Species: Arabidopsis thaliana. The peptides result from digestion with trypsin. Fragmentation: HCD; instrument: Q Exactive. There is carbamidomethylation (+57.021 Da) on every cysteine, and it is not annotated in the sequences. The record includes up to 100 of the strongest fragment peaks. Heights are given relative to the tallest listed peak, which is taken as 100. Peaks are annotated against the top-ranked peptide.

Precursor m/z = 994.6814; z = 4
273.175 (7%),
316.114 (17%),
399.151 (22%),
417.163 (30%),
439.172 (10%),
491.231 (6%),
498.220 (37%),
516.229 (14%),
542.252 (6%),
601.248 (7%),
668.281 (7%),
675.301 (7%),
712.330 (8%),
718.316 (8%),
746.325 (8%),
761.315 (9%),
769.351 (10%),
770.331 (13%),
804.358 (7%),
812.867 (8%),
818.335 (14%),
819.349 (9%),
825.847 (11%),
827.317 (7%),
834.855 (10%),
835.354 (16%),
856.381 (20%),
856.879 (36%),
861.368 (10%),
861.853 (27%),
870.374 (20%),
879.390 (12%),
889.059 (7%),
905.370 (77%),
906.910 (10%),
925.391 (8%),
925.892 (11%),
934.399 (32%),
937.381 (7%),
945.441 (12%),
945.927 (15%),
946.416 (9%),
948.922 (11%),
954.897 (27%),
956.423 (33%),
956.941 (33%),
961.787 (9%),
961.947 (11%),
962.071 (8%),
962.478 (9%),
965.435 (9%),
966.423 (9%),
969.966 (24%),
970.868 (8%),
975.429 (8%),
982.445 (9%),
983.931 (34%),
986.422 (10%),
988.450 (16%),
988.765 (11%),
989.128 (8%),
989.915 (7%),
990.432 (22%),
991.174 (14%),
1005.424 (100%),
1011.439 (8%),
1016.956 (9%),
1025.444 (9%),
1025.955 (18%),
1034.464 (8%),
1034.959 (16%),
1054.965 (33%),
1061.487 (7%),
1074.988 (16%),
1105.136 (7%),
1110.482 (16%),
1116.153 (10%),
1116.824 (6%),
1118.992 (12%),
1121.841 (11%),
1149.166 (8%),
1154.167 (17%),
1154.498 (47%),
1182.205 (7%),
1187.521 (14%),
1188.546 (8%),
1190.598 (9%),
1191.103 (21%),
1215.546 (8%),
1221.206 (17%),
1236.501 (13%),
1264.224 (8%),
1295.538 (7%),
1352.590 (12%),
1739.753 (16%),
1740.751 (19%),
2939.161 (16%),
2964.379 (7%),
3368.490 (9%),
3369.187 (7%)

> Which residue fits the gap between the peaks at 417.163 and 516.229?
The two peaks differ by 99.066; this matches valine (V), residue mass 99.068.

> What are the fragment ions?
439.17  y3
1236.50  y10
668.28  y11^2
761.32  y13^2
818.34  y14^2
861.85  y15^2
905.37  y16^2
954.90  y17^2
1005.42  y18^2
1054.97  y19^2
1118.99  y20^2
746.33  y20^3
1154.50  y21^2
1116.15  y30^3
1154.17  y31^3
316.11  b3
417.16  b4
516.23  b5
946.42  b9
770.33  b14^2
834.86  b15^2
1739.75  b16
870.37  b16^2
934.40  b17^2
983.93  b18^2
1034.46  b19^2
1352.59  y12-H3PO4
712.33  y13-H3PO4^2
769.35  y14-H3PO4^2
812.87  y15-H3PO4^2
856.38  y16-H3PO4^2
956.42  y18-H3PO4^2
1110.48  y20-NH3^2
399.15  b4-H2O
498.22  b5-H2O
825.85  b15-H2O^2
861.37  b16-H2O^2
925.39  b17-H2O^2
925.89  b17-NH3^2
975.43  b18-NH3^2
1025.44  b19-H2O^2
1025.96  b19-NH3^2
1074.99  b20-H2O^2
990.43  prec-NH3^4
835.35  b15^2 iso1
856.88  y16-H3PO4^2 iso1
1034.96  b19^2 iso1
1740.75  b16 iso1

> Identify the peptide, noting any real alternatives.
  DAETVNQTSHPTEEEAQVTVSSNADVEDSHETVS[+79.9663]PR: 95%

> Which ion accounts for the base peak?
You are looking at y18^2 at m/z 1005.424, which corresponds to the last 18 residues (TVSSNADVEDSHETVSPR), charge 2+.